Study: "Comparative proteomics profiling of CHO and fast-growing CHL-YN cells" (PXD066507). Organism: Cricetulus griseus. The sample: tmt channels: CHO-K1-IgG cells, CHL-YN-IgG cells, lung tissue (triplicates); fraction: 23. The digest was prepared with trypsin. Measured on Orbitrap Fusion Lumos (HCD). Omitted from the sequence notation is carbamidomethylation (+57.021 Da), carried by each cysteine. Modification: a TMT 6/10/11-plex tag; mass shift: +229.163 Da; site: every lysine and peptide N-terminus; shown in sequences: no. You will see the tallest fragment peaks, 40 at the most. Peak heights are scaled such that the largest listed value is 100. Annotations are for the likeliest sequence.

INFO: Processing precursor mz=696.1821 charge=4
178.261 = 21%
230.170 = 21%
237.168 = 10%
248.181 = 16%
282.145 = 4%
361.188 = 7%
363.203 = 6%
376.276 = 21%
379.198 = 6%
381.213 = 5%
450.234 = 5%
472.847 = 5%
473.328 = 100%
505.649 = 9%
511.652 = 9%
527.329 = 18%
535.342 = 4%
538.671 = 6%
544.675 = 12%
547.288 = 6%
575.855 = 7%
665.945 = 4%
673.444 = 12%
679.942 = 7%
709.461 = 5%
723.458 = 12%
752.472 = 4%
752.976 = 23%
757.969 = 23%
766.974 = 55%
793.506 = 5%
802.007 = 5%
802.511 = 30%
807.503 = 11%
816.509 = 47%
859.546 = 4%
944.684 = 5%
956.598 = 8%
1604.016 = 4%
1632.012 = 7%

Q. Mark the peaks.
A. 376.276: y1, 473.328: y2, 237.168: y2++, 673.444: y4, 859.546: y6, 956.598: y7, 527.329: y8++, 575.855: y9++, 944.684: b2, 472.847: b2++, 679.942: b6++, 723.458: b7++, 766.974: b8++, 511.652: b8+++, 1632.012: b9, 816.509: b9++, 544.675: b9+++, 757.969: b8-H2O++, 807.503: b9-H2O++, 1604.016: a9, 282.145: int PPS, 379.198: int PPPS, 381.213: int SVPP, 230.170: tag ion

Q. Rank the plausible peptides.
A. KKPGPYSSVPPPSVSLPK
Probability correct: 99%

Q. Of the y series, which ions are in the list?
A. y1, y2, y4, y6, y7, y8 and y9.

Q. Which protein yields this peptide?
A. Nucleolar and coiled-body phosphoprotein 1-like isoform 1 (H671_3g10210, A0A061I786), residues 312 to 329 (other genes whose proteins hold it: 2).